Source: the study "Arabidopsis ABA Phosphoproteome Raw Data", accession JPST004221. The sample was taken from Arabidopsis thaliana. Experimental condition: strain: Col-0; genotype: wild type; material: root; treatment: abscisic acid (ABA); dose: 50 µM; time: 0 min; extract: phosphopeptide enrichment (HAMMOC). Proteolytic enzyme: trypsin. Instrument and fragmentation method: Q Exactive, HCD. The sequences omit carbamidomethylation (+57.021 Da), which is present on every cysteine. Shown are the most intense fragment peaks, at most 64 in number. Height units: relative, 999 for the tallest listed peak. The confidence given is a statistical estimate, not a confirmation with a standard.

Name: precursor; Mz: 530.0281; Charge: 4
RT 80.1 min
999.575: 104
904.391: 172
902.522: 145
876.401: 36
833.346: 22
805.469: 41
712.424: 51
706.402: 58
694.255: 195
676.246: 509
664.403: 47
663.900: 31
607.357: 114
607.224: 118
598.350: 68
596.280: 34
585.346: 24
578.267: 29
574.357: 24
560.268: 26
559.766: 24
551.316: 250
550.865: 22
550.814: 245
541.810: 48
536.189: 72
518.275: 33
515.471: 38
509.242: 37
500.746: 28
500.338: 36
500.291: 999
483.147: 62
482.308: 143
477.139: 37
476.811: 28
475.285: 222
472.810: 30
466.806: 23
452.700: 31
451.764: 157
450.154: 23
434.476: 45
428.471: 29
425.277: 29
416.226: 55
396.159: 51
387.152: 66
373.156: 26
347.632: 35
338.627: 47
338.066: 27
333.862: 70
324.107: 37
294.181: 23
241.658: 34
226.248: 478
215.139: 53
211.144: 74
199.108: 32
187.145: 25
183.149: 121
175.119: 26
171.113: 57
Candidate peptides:
#1 RS[+79.9663]PDASPIITPPVSHPPLR 0.99
Modified residues: phosphorylation on S2
Calculated mass: 2116.0830 Da
Precursor error: +0.1 ppm
Explained intensity: 82%
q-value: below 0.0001
Neutral mass: 2116.083 Da
Order not fixed by the main ion series: R1-S2, P3-D4, S14-H15, P16-L18
Assignments:
| m/z | ion |
|---|---|
| 171.113 | TP-CO internal |
| 175.119 | y_1 |
| 183.149 | PI-CO internal |
| 187.145 | IT-CO internal |
| 199.108 | TP internal |
| 211.144 | PI internal |
| 215.139 | IT internal |
| 241.658 | y_4^2 |
| 294.181 | PPV internal |
| 324.107 | b_2 |
| 333.862 | y_9^3 |
| 338.627 | b_6-H2O^2 |
| 347.632 | b_6^2 |
| 387.152 | b_7-H2O^2 |
| 396.159 | b_7^2 |
| 425.277 | PIIT internal |
| 451.764 | y_8^2 |
| 452.700 | b_8^2 |
| 475.285 | y_13^3 |
| 482.308 | y_4 |
| 500.291 | y_9^2 |
| 509.242 | b_9^2 |
| 518.275 | PPVSH internal |
| 536.189 | b_4 |
| 541.810 | y_10-H2O^2 |
| 550.814 | y_10^2 |
| 551.316 | y_10^2+i |
| 559.766 | b_10^2 |
| 560.268 | b_10^2+i |
| 596.280 | b_6-H3PO4 |
| 598.350 | y_11-H2O^2 |
| 607.224 | b_5 |
| 607.357 | y_11^2 |
| 663.900 | y_12^2 |
| 664.403 | y_12^2+i |
| 676.246 | b_6-H2O |
| 694.255 | b_6 |
| 706.402 | y_6 |
| 712.424 | y_13^2 |
| 805.469 | y_7 |
| 876.401 | a_8 |
| 902.522 | y_8 |
| 904.391 | b_8 |
| 999.575 | y_9 |